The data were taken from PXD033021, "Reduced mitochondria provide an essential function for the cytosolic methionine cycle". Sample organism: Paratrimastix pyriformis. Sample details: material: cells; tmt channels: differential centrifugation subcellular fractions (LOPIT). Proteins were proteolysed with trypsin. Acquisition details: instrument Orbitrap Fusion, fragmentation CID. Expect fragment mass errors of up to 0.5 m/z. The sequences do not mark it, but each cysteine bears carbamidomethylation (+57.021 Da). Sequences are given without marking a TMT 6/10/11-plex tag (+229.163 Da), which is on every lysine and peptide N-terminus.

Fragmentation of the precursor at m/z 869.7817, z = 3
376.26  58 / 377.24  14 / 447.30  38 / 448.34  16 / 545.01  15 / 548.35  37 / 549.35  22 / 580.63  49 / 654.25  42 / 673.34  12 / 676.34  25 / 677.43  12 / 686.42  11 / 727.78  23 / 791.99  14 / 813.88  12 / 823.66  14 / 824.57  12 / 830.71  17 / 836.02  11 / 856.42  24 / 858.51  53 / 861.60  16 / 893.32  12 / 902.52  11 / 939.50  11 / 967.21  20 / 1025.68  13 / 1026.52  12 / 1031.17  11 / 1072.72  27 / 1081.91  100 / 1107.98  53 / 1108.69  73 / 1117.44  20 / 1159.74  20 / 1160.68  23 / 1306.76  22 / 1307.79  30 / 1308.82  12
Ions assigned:
376.26,y1
447.30,y2
548.35,y3
676.34,y4
823.66,y5
1025.68,y7
673.34,b4
902.52,b6
1159.74,b9
580.63,b9^2
1306.76,b10
654.25,b10^2
727.78,b11^2
791.99,b12^2
893.32,b14^2
377.24,y1 M+1
448.34,y2 M+1
677.43,y4 M+1
Interpretation: TITQTQADAFFESDFQTAK (confident)
Modified residues: only the fixed ones
Calculated monoisotopic mass: 2606.3270 Da
Intensity explained: 43%
Bond coverage: 11 of 18
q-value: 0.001
Species: Paratrimastix pyriformis
Observed mass: 2606.323 Da
Specificity: one end was not made by the enzyme